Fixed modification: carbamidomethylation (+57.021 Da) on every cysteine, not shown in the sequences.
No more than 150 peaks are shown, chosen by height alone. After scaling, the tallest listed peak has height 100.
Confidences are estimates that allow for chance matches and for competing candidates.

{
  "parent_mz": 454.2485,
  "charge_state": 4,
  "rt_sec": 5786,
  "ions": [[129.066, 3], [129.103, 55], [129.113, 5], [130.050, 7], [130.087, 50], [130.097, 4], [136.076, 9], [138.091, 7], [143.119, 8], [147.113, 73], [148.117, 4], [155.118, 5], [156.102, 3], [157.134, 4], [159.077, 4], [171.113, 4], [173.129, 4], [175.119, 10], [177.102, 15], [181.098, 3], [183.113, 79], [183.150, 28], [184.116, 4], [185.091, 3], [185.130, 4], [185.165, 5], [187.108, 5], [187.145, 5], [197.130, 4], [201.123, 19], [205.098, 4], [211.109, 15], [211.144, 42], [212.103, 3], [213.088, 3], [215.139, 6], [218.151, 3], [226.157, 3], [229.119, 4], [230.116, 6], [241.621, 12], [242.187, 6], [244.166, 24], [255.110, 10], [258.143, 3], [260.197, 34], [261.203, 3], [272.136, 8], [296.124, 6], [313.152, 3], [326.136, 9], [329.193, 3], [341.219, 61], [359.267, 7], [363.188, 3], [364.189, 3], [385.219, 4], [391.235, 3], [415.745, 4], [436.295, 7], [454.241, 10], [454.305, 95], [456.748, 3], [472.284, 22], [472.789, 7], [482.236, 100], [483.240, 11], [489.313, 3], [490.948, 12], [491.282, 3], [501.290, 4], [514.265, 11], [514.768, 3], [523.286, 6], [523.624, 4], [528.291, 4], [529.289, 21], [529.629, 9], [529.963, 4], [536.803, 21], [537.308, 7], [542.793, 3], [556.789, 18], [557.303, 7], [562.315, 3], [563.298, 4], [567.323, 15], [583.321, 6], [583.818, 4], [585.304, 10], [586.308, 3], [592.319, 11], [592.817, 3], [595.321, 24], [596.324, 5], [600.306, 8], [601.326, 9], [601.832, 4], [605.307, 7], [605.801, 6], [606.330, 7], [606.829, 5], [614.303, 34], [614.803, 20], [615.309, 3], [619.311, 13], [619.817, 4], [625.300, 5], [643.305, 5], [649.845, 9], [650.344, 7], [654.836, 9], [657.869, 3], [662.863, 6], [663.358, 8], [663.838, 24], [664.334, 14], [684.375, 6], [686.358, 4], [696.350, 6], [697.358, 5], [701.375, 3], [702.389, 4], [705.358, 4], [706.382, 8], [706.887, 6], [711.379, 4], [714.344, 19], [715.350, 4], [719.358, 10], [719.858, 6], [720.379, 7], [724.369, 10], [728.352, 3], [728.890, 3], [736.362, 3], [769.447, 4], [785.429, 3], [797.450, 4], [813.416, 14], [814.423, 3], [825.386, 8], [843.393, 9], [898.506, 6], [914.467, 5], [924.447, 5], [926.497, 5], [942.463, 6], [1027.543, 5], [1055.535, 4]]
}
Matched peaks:
- 147.113: y1
- 260.197: y2
- 359.267: y3
- 415.745: y7²⁺
- 472.284: y8²⁺
- 536.803: y9²⁺
- 601.326: y10²⁺
- 657.869: y11²⁺
- 490.948: y12³⁺
- 529.289: y13³⁺
- 562.315: y14³⁺
- 229.119: b2
- 663.838: b11²⁺
- 129.103: y1-H2O
- 130.087: y1-NH3
- 242.187: y2-H2O
- 528.291: y9-NH3²⁺
- 592.319: y10-H2O²⁺
- 211.109: b2-H2O
- 326.136: b3-H2O
- 482.236: b4-H2O
- 241.621: b4-H2O²⁺
- 595.321: b5-H2O
- 724.369: b6-H2O
- 619.311: b10-H2O²⁺
- 654.836: b11-H2O²⁺
- 719.358: b12-H2O²⁺
- 201.123: a2
- 272.136: int(DR)
- 385.219: int(DRL)
- 514.265: int(DRLE)
- 129.113: Imm-R
- 148.117: y1 M+1
- 261.203: y2 M+1
- 472.789: y8²⁺ M+1
- 483.240: b4-H2O M+1
- 491.282: y12³⁺ M+1
- 529.629: y13³⁺ M+1
- 529.963: y13³⁺ M+2
- 537.308: y9²⁺ M+1
- 592.817: y10-H2O²⁺ M+1
- 596.324: b5-H2O M+1
- 601.832: y10²⁺ M+1
- 619.817: b10-H2O²⁺ M+1
- 664.334: b11²⁺ M+1
- 719.858: b12-H2O²⁺ M+1
Leading candidate: EVDRLEELRDAEVLK
Confidence in the match: 0.99
Mods: none
Elemental formula: C77H132N22O28
Calculated mass: 1812.9581 Da
Precursor mass error: +3.7 ppm
Intensity explained: 43%
Bonds covered: 12 of 14

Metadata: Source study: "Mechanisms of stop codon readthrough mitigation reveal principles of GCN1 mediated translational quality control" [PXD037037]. The study covers Caenorhabditis elegans and Homo sapiens. The protein sample was treated with trypsin for digestion. Peptides were fragmented with HCD and the spectra were recorded on Q Exactive HF.